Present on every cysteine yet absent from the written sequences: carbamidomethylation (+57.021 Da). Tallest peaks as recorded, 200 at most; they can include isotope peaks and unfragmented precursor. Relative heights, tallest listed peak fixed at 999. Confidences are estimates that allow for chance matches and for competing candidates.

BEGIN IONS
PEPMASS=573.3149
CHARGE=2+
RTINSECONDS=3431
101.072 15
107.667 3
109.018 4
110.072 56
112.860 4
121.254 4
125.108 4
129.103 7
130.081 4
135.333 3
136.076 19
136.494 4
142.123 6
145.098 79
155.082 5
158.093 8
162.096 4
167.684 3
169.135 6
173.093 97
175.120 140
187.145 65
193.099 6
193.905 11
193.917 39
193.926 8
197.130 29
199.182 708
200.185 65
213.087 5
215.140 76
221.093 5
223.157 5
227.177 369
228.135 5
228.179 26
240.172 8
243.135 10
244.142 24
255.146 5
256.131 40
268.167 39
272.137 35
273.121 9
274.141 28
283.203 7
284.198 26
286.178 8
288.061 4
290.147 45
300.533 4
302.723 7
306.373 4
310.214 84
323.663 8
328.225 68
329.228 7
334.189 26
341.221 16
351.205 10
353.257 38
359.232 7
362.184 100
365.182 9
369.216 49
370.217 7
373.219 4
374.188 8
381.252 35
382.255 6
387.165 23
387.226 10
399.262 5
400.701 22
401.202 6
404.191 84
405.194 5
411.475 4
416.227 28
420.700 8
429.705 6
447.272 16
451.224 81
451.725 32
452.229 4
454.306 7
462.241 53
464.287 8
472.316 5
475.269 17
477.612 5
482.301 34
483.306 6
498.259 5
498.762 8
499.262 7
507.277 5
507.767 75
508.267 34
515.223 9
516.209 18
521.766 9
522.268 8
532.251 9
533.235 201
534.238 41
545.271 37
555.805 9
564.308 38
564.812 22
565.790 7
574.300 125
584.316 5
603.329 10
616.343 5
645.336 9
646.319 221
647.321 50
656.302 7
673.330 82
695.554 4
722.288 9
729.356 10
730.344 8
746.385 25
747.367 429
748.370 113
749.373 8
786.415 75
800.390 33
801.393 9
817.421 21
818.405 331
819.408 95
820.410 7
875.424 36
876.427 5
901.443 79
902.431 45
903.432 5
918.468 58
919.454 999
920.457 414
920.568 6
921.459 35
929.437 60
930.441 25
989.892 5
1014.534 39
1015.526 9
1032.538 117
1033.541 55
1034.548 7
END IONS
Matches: {"ILTATIENN[Deamidated]R": "highly likely, 95%"}
Modifications: deamidation on N9; Molecular formula: C48H84N14O18; Calculated mass: 1144.6088 Da; Precursor error: +5.6 ppm; Backbone bonds with an ion: 9 of 9; Protein match: Keratin, type I cytoskeletal 13 (KRT13, P13646); Position in protein: 166-175; Species: Homo sapiens; Residues the ladder does not order: none
Explained peaks: 175.12 = y1 +R, 290.15 = y2 +N[Deamidated], 404.19 = y3 +N, 533.24 = y4 +E, 646.32 = y5 +I, 323.66 = y5(2+), 747.37 = y6 +T, 374.19 = y6(2+), 818.41 = y7 +A, 919.45 = y8 +T, 1032.54 = y9 +L, 227.18 = b2 +IL, 328.23 = b3 +T, 399.26 = b4 +A, 158.09 = y1-NH3, 272.14 = y2-H2O, 273.12 = y2-NH3, 387.17 = y3-NH3, 515.22 = y4-H2O, 516.21 = y4-NH3, 729.36 = y6-H2O, 730.34 = y6-NH3, 365.18 = y6-H2O(2+), 800.39 = y7-H2O, 400.70 = y7-H2O(2+), 901.44 = y8-H2O, 902.43 = y8-NH3, 451.22 = y8-H2O(2+), 1014.53 = y9-H2O, 507.77 = y9-H2O(2+), 310.21 = b3-H2O, 381.25 = b4-H2O, 482.30 = b5-H2O, 199.18 = a2, 564.31 = p-H2O(2+), 145.10 = internal TA-CO, 155.08 = internal TA-H2O, 173.09 = internal TA, 187.15 = internal LT-CO, 197.13 = internal LT-H2O, 215.14 = internal LT, 243.14 = internal IE, 256.13 = internal TAT-H2O, 268.17 = internal LTA-H2O, 274.14 = internal TAT, 286.18 = internal LTA, 387.23 = internal LTAT, 200.19 = a2 isotope, 228.18 = b2 isotope, 329.23 = b3 isotope, 382.26 = b4-H2O isotope, 401.20 = y7-H2O(2+) isotope, 405.19 = y3 isotope, 451.73 = y8-H2O(2+) isotope, 452.23 = y8-H2O(2+) 2nd isotope, 483.31 = b5-H2O isotope, 508.27 = y9-H2O(2+) isotope, 534.24 = y4 isotope, 564.81 = p-H2O(2+) isotope, 647.32 = y5 isotope, 748.37 = y6 isotope, 749.37 = y6 2nd isotope, 801.39 = y7-H2O isotope, 819.41 = y7 isotope, 820.41 = y7 2nd isotope, 903.43 = y8-NH3 isotope, 920.46 = y8 isotope, 921.46 = y8 2nd isotope, 1033.54 = y9 isotope, 1034.55 = y9 2nd isotope

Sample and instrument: The sample was prepared from Homo sapiens. Conditions of this sample: material: saliva; clinical group: healthy. The peptides result from digestion with trypsin. Spectra were acquired by HCD fragmentation.